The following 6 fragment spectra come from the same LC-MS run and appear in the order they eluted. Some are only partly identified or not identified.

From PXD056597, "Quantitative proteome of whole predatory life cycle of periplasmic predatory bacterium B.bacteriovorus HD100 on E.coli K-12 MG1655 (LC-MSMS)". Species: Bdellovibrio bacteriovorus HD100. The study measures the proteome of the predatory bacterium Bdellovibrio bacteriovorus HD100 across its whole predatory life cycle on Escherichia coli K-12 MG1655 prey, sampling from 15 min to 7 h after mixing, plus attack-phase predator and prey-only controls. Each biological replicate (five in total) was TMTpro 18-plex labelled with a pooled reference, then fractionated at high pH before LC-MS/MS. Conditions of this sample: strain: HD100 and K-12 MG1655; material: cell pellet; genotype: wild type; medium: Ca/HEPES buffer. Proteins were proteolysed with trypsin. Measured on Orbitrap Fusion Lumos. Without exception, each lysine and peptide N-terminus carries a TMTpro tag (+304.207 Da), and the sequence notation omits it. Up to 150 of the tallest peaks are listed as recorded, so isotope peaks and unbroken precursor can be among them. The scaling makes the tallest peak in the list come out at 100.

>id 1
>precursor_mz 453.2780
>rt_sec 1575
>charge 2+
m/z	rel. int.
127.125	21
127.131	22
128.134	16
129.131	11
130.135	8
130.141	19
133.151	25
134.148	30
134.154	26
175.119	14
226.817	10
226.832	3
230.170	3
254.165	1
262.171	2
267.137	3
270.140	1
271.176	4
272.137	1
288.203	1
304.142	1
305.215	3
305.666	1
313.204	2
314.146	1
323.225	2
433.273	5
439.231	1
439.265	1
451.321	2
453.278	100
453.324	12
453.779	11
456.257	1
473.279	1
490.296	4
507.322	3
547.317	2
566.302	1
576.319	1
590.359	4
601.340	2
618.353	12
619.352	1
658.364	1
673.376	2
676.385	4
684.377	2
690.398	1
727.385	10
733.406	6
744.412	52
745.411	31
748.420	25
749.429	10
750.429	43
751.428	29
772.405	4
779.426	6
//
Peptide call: AGGGAIR, less likely, 30% or AGGGIAR, less likely, 5% or another sequence or form, more likely than not, 65%
What each peak is (best match): {"127.125": "reporter ion", "127.131": "reporter ion", "128.134": "reporter ion", "129.131": "reporter ion", "130.135": "reporter ion", "130.141": "reporter ion", "133.151": "reporter ion", "134.148": "reporter ion", "134.154": "reporter ion", "175.119": "y1", "271.176": "y2-NH3", "288.203": "y2", "305.215": "tag ion", "433.273": "b2", "453.278": "p^2", "453.779": "p^2 13C", "456.257": "y5-NH3", "473.279": "y5", "490.296": "b3", "547.317": "b4", "590.359": "a5", "618.353": "b5", "619.352": "b5 13C"}

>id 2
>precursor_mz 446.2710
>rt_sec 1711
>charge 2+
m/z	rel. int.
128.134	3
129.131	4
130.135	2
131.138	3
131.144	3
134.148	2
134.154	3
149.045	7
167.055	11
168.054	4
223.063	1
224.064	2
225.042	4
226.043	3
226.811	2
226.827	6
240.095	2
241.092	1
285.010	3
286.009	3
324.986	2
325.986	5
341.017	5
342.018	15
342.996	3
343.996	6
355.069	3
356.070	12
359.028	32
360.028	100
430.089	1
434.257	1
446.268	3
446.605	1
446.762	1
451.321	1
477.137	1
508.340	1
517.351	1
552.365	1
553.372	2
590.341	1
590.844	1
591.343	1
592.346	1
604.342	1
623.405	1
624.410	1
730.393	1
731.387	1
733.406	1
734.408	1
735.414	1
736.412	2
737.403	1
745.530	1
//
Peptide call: not identified

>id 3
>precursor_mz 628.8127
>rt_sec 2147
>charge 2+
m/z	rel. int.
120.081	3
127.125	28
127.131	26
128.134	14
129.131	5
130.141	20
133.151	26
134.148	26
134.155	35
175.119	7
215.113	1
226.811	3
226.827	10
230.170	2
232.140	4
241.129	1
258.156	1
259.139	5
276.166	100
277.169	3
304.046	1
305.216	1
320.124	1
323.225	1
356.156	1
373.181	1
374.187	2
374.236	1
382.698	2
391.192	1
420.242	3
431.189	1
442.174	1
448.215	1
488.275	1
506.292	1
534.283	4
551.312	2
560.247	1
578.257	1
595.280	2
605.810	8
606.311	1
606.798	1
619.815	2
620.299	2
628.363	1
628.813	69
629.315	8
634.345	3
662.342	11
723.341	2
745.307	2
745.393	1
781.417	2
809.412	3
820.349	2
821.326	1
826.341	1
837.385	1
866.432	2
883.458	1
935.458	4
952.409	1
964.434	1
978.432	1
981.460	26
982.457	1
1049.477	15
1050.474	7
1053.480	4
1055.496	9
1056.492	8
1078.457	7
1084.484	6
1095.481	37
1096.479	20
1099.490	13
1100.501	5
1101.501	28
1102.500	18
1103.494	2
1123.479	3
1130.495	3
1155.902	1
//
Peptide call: no confident match

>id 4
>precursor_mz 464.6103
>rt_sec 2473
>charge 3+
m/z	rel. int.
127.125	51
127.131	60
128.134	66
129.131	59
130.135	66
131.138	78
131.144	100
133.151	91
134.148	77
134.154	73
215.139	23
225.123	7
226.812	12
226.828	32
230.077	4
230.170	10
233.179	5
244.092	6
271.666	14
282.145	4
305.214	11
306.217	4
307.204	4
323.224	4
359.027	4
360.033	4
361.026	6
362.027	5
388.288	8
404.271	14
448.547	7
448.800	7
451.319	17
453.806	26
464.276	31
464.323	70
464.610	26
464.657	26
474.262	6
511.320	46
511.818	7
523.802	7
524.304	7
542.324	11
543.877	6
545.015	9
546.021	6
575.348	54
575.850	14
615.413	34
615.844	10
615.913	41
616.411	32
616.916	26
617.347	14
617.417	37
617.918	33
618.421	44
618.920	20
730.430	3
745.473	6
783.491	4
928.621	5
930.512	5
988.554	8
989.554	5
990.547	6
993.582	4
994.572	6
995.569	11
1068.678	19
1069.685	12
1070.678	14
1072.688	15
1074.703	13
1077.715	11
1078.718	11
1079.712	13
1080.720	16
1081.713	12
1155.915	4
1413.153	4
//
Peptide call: unidentified

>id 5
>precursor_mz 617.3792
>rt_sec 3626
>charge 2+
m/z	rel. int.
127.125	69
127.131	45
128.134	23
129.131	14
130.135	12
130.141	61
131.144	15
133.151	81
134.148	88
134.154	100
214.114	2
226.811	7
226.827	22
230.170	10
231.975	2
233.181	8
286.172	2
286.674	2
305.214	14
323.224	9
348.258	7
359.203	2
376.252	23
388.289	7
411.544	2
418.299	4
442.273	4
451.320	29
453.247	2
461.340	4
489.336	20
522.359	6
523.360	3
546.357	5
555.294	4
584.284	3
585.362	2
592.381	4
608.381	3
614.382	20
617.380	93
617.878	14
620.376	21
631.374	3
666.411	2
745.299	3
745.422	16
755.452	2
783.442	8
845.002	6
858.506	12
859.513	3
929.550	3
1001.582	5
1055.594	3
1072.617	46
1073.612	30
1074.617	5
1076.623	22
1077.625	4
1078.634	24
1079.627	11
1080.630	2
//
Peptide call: no reliable match

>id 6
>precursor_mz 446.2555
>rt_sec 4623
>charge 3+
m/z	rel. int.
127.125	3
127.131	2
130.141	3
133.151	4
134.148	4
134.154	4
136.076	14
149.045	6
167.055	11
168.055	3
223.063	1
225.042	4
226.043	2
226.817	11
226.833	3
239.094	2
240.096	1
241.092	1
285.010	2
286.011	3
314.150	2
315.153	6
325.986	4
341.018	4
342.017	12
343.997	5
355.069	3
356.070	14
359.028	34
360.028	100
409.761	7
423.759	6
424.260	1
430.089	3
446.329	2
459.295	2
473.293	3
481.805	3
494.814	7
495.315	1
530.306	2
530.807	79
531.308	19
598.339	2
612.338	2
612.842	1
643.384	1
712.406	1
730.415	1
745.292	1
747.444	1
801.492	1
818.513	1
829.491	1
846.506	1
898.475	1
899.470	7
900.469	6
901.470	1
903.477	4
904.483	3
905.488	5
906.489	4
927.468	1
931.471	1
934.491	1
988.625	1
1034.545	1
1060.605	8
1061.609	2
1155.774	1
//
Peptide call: unassigned